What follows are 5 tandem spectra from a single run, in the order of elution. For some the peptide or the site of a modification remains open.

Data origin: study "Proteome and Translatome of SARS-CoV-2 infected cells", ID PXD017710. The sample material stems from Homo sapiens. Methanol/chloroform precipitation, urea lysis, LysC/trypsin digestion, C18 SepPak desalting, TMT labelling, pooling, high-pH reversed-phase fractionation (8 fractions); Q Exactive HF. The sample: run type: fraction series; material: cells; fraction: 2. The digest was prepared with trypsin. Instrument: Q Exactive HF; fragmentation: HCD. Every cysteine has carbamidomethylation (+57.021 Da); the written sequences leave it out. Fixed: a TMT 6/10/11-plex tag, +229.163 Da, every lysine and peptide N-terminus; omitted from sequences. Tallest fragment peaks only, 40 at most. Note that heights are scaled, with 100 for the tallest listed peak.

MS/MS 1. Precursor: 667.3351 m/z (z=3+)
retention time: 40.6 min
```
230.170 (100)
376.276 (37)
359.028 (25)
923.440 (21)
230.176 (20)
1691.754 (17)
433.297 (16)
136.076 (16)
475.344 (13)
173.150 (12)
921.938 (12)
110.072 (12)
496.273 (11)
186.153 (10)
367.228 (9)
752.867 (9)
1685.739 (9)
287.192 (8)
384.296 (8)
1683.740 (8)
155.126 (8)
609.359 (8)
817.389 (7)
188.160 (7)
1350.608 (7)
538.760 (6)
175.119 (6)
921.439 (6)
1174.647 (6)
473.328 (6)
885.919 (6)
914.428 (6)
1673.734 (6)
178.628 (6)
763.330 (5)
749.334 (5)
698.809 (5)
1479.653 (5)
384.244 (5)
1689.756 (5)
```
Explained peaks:
y(1) +K: 376.276
y(2) +V: 475.344
y(10) 2+: 752.867
y(11) 2+ +E: 817.389
b(1) +H: 367.228
b(2) +E: 496.273
b(3) +L: 609.359
b(9) 2+: 698.809
b(10) 2+ +E: 763.330
imm(H): 110.072
imm(Y): 136.076
intact tag: 230.170
Ranking:
  HELQANCYEEVK, carrying a sodium ion in place of a proton (+21.982 Da) at an undetermined site (90%)

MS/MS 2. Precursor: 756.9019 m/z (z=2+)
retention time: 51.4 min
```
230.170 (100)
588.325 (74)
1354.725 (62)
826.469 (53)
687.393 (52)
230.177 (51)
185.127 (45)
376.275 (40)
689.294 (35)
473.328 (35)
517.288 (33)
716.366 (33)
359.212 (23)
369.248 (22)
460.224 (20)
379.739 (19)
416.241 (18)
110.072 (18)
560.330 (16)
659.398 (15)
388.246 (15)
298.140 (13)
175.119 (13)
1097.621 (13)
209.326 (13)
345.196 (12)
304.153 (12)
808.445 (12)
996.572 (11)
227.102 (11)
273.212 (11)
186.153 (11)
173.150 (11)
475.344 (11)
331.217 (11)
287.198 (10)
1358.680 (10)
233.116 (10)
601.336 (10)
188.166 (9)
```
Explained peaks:
y(1) +K: 376.275
y(2) +V: 475.344
b(1) +N[Deamidated]: 345.196
b(2) +D: 460.224
b(4) +ND: 689.294
intact tag: 230.170
Ranking:
  N[Deamidated]DNDTFTVK (80%)
  other (20%)

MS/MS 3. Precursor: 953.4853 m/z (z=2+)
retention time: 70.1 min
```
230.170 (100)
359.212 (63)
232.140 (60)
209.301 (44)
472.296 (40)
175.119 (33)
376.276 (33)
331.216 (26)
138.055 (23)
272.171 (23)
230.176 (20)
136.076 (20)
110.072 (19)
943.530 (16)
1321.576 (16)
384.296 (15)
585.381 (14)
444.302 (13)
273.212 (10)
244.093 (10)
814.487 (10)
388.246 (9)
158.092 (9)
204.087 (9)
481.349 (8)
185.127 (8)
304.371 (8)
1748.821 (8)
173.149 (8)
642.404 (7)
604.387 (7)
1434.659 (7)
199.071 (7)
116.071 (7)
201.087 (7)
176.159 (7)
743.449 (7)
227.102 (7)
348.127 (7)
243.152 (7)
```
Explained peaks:
y(1) +R: 175.119
y(2) +G: 232.140
y(13): 1321.576
y(14) +L: 1434.659
b(1) +E: 359.212
b(2) +I: 472.296
b(3) +L: 585.381
b(4) +G: 642.404
b(5) +T: 743.449
b(6) +A: 814.487
b(7) +Q[Deamidated]: 943.530
y(1)-NH3: 158.092
a(1): 331.216
a(2): 444.302
internal-AQ[Deamidated]: 201.087
intact tag: 230.170
Ranking:
  EILGTAQ[Deamidated]SVGCNVDGR (98%)

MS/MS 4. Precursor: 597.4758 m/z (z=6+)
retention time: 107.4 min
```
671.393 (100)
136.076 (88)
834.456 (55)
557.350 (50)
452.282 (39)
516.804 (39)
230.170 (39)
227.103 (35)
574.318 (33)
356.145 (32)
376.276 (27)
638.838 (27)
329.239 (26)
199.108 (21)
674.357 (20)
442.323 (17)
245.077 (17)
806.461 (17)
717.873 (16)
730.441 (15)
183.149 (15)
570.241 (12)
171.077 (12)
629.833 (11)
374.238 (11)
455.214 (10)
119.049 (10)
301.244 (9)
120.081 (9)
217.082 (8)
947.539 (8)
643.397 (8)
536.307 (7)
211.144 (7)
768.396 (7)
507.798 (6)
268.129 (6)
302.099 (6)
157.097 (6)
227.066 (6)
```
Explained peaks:
y(1) +K: 376.276
y(4) 2+ +SQR: 374.238
y(6) 2+ +GV: 452.282
y(7) 2+ +E: 516.804
y(8) 2+ +D: 574.318
y(9) 2+ +E: 638.838
y(10) 2+ +A: 674.357
y(11) 2+ +S: 717.873
y(12) 2+ +T: 768.396
b(1) +V: 329.239
b(2) +L: 442.323
b(3) +D: 557.350
b(4) +N: 671.393
b(5) +Y: 834.456
b(6) +L: 947.539
y(4)-NH3: 730.441
y(7)-H2O 2+: 507.798
y(9)-H2O 2+: 629.833
a(1): 301.244
a(4): 643.397
a(5): 806.461
internal-GV: 157.097
internal-PL-CO: 183.149
internal-PE-CO: 199.108
internal-PL: 211.144
internal-DE-CO: 217.082
internal-DE-H2O: 227.066
internal-PE: 227.103
internal-DE: 245.077
internal-DEG: 302.099
internal-PEE: 356.145
internal-PEEV: 455.214
internal-PEEVD: 570.241
imm(Y): 136.076
intact tag: 230.170
Ranking:
  VLDNYLTSPLPEEVDETSAEDEGVSQRK as its M+1 isotope (99%)

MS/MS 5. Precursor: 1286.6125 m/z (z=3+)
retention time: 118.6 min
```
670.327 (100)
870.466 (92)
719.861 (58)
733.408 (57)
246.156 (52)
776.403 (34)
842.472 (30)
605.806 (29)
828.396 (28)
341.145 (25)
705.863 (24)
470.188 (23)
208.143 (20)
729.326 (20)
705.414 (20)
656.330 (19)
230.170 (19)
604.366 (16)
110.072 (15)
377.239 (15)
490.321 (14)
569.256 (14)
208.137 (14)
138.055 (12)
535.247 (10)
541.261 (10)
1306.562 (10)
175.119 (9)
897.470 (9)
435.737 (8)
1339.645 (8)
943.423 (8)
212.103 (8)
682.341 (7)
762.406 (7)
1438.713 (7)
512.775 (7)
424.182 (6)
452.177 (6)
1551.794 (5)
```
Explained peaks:
y(1) +R: 175.119
y(2) +A: 246.156
y(5) +SSD: 535.247
y(7) +GH: 729.326
y(8) +V: 828.396
y(9) +D: 943.423
y(12) +SFE: 1306.562
b(1) +F: 377.239
b(2) +L: 490.321
b(3) +N: 604.366
b(4) +E: 733.408
b(5) +H: 870.466
b(5) 2+: 435.737
b(7) 2+ +PG: 512.775
b(9) 2+ +GE: 605.806
b(10) +E: 1339.645
b(10) 2+: 670.327
b(11) +V: 1438.713
b(11) 2+: 719.861
b(12) +L: 1551.794
b(12) 2+: 776.403
b(14) 2+ +LE: 897.470
a(4): 705.414
a(5): 842.472
internal-PGG: 212.103
internal-PGGE: 341.145
internal-PGGEE: 470.188
internal-PGGEEV: 569.256
imm(H): 110.072
intact tag: 230.170
Ranking:
  FLNEHPGGEEVLLEQAGVDASESFEDVGHSSDAR as its M+1 isotope (99%)